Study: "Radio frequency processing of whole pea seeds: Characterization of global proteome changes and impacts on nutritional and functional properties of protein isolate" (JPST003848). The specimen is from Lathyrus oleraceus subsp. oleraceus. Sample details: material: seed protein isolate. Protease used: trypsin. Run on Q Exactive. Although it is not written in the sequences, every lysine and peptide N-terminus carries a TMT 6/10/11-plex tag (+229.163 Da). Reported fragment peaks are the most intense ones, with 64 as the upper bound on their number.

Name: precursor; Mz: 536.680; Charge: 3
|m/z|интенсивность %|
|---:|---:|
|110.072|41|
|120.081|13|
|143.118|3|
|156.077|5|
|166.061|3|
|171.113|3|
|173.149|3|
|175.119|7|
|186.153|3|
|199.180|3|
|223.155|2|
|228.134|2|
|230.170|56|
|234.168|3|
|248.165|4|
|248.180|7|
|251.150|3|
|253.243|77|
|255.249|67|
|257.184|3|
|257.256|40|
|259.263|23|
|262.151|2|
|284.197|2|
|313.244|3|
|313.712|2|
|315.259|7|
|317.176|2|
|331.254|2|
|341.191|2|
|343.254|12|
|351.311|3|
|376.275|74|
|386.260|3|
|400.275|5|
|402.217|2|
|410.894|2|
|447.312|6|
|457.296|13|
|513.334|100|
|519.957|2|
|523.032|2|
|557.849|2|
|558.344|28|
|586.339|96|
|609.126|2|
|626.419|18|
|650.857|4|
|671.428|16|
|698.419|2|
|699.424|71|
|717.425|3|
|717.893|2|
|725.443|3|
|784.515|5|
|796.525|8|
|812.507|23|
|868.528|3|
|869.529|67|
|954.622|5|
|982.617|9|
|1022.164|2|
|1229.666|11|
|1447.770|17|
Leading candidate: LGGELLGLLHK
Probability correct: 0.99
Modified residues: only the fixed ones
Theoretical neutral mass: 1607.0176 Da
Bond coverage: 10 of 10
Neutral mass: 1607.018 Da
Order not shown by the fragments: none
Ion assignments: 110.07 is imm H, 143.12 is internal LG-CO, 171.11 is internal LG, 223.16 is internal LH-CO, 230.17 is intact tag, 251.15 is internal LH, 284.20 is internal LLG, 313.71 is y3^2, 315.26 is a1, 343.25 is b1, 376.28 is y1, 400.28 is b2, 457.30 is b3, 513.33 is y2, 558.34 is a4, 586.34 is b4, 626.42 is y3, 671.43 is a5, 699.42 is b5, 784.52 is a6, 796.53 is y5, 812.51 is b6, 869.53 is b7, 954.62 is a8, 982.62 is b8